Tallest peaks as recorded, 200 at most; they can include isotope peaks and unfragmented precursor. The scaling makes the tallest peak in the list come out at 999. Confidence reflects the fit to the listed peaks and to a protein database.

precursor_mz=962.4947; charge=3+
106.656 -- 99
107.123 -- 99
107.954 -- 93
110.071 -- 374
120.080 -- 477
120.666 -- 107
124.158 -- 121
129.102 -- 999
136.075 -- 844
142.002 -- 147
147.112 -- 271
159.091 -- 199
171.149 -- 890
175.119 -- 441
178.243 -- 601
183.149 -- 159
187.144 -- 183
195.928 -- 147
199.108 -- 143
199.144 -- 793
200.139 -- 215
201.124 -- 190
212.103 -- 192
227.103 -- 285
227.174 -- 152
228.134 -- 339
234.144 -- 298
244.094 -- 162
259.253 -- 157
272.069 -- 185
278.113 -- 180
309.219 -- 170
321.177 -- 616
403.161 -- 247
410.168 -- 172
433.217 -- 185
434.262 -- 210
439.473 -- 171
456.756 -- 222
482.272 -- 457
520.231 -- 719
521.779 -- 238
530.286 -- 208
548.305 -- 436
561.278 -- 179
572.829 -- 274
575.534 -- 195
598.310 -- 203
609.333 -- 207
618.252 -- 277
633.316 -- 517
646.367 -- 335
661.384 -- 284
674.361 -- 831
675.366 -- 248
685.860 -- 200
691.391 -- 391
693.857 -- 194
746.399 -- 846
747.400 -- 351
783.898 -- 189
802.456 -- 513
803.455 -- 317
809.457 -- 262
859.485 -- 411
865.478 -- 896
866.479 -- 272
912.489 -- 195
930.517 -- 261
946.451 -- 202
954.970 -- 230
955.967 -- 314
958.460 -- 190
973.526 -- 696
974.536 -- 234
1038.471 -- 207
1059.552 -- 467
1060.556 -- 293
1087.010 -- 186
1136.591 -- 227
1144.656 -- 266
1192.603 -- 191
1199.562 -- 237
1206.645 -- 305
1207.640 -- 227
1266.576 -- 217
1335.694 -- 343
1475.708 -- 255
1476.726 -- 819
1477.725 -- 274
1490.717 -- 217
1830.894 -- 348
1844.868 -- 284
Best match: RFEQLKQEINTYENNLGFLNISSK
P(correct): 99%
Modified residues: none; Calculated monoisotopic mass: 2884.4719 Da; Precursor mass error: -3.3 ppm; Matched intensity: 36%; Bond coverage: 15 of 23; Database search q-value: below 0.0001
Assignments:
- immonium F, 120.080
- y1-H2O, 129.102
- immonium Y, 136.075
- y1, 147.112
- y2, 234.144
- y3, 321.177
- b3, 433.217
- y4, 434.262
- b7-H2O 2+, 456.756
- b8 2+, 530.286
- y5, 548.305
- b4, 561.278
- a5, 646.367
- y6, 661.384
- b5, 674.361
- b5 13C, 675.366
- b11-NH3 2+, 685.860
- b6, 802.456
- b6 13C, 803.455
- y8, 865.478
- y8 13C, 866.479
- b7, 930.517
- b8, 1059.552
- b8 13C, 1060.556
- y11, 1206.645
- y11 13C, 1207.640
- y12, 1335.694

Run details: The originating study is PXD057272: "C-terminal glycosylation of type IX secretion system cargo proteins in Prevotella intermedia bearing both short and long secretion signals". Sample: Prevotella intermedia ATCC 25611 = DSM 20706. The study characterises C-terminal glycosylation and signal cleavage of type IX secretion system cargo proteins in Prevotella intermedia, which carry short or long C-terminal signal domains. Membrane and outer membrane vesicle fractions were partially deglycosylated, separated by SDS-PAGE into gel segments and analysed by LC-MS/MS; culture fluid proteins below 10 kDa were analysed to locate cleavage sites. Sample details: strain: ATCC 25611; medium: brain-heart infusion and tryptic soy broth with hemin, vitamin K and cysteine; time: 24 h growth. Digestion was done with trypsin. The instrument was Orbitrap Fusion Lumos.